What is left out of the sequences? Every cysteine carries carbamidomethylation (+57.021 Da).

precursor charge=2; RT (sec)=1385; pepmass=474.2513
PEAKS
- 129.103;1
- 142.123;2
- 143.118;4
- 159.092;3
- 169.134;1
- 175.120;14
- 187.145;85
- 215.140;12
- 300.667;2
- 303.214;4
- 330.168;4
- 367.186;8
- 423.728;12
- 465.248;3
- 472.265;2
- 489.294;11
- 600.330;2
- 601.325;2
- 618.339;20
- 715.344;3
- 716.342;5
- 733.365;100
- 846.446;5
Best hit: TLDEWKR (confident)
PTMs: none; Calculated monoisotopic mass: 946.4872 Da; Backbone bonds with an ion: 6 of 6; Species: Homo sapiens; Order taken from the database: none
Peak annotations:
ion	m/z
y5	733.37
a2	187.15
y4	618.34
y1	175.12
b2	215.14
y6^2+	423.73
y3	489.29
y5^2+	367.19
y6	846.45
y5-NH3	716.34
y2	303.21
b3	330.17
p-H2O^2+	465.25
imm W	159.09
y4-H2O	600.33
y4-H2O^2+	300.67
y3-NH3	472.27

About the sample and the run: Sample: Homo sapiens. Proteins were cut into peptides with trypsin. The experiment used HCD for fragmentation.